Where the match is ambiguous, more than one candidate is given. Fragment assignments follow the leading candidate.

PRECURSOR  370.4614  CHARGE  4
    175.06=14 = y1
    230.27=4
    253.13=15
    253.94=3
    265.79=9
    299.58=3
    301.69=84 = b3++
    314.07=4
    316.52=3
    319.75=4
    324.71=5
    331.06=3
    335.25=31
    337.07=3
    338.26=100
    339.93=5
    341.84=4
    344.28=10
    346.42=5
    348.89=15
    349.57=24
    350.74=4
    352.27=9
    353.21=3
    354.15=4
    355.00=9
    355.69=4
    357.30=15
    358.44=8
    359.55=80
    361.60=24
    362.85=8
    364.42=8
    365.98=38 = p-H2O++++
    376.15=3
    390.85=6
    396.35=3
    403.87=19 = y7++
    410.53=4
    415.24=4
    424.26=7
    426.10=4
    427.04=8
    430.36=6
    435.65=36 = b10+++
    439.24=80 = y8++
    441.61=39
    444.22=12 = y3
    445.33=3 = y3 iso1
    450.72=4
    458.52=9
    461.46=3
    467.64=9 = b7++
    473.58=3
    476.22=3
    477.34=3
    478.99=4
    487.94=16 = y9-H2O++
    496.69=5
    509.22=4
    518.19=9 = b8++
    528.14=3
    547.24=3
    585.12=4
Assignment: [TMT6plex]-RTDASSSTLRR
Est. probability: 99%
Modified residues: a TMT 6/10/11-plex tag on the N-terminus | Formula: C56[13C]4H108N21[15N]O21 | Calculated monoisotopic mass: 1477.8164 Da | Mass error: +0.1 ppm | Cleavages seen: 5 of 10 | Observed mass: 1477.816 Da | Order taken from the database: R1-D3, L9-R10

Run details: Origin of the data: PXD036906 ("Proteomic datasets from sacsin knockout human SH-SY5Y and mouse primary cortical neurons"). Sample organism: Mus musculus. Proteins were proteolysed with trypsin. Note that fragmentation was by CID. Expect fragment mass errors of up to 0.5 m/z.